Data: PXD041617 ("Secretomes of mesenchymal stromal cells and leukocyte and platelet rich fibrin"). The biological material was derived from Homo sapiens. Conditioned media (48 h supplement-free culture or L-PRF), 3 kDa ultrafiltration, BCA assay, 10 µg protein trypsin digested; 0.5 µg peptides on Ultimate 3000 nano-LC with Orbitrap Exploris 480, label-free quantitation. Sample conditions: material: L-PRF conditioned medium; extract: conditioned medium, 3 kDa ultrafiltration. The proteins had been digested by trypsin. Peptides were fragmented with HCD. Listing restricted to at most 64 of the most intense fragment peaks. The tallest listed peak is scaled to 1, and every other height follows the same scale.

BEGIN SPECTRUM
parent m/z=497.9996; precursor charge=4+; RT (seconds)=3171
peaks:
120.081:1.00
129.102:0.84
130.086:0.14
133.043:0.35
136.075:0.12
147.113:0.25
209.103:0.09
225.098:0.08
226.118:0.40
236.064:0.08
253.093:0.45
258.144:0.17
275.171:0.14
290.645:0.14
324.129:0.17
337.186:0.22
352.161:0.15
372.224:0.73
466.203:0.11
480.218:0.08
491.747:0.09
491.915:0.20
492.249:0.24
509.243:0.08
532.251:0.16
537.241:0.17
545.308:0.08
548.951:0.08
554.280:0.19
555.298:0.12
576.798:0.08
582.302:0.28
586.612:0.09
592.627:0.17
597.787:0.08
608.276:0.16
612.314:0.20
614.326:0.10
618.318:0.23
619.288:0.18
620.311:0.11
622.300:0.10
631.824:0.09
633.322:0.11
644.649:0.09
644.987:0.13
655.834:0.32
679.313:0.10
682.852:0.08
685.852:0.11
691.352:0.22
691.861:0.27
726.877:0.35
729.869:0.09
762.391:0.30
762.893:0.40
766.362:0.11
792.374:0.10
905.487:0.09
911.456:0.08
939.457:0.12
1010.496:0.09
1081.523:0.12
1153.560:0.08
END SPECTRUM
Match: GGVDHAAAFGRIAFSC[Carbamidomethyl]PQK [firm, 99%]
Modifications: carbamidomethylation on C16 | Calculated monoisotopic mass: 1987.9687 Da | Matched intensity: 72% | Bonds covered: 15 of 18 | Protein: Glyoxalase domain-containing protein 4 (GLOD4, Q9HC38) | Location: 206-224 | Organism: Homo sapiens | Precursor neutral mass: 1987.969 Da
Marked peaks: 120.08 immonium F, 129.10 y1-H2O+, 130.09 y1-NH3+, 133.04 immonium C(cam), 147.11 y1+, 209.10 HA internal, 225.10 DH-CO internal, 226.12 PQ internal, 253.09 DH internal, 258.14 y2-NH3+, 275.17 y2+, 324.13 DHA internal, 352.16 VDH internal, 372.22 y3+, 466.20 b5+, 509.24 a6+, 532.25 y4+, 537.24 b6+, 554.28 y15+++, 576.80 b12++, 582.30 y10++, 592.63 y16+++, 608.28 b7+, 612.31 b13++, 619.29 y5+, 644.65 y18+++, 644.99 y18+++ iso1, 655.83 y11++, 679.31 b8+, 682.85 y12-NH3++, 685.85 b14++, 691.35 y12++, 726.88 y13++, 762.39 y14++, 762.89 y14++ iso1, 766.36 y6+